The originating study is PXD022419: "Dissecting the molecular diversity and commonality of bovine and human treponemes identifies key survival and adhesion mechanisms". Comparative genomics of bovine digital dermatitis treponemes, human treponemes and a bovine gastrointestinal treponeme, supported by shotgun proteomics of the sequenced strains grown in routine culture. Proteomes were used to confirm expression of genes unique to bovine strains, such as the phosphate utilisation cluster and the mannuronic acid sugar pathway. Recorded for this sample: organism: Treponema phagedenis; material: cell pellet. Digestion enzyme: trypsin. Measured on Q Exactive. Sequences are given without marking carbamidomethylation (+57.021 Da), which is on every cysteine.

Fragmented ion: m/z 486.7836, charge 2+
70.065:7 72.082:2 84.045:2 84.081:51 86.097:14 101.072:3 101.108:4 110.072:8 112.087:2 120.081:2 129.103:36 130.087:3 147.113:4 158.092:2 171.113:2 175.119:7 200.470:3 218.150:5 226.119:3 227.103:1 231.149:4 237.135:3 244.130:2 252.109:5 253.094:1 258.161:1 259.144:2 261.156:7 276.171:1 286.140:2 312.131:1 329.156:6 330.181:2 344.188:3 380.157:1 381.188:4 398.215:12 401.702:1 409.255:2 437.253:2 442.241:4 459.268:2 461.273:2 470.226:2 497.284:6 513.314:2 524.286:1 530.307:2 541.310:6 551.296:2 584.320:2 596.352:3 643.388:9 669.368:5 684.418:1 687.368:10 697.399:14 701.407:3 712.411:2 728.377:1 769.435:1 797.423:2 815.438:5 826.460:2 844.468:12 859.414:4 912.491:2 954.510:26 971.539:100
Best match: KFTVVHNK [almost certain]
Modified residues: none; Molecular formula: C45H73N13O11; Calculated mass: 971.5553 Da; Intensity explained: 40%; Backbone bonds with an ion: 7 of 7; Residues the ladder does not order: none
Annotation:
imm V 72.082
imm K-NH3 84.081
a1 101.108
imm H 110.072
imm F 120.081
y1-H2O 129.103
y1-NH3 130.087
y1 147.113
y2-NH3 244.130
b2-H2O 258.161
b2-NH3 259.144
y2 261.156
b2 276.171
y3-NH3 381.188
y3 398.215
internal-TVVH 437.253
y4 497.284
y5 596.352
a6 684.418
y6 697.399
b6 712.411
b7 826.460
y7 844.468
Likely co-fragmented peptide: RGDIVQQR [z=2] - y1 175.119, b3 329.156, b4 442.241, y4 530.307, b5 541.310, y5 643.388, b6 669.368, b7 797.423, y7 815.438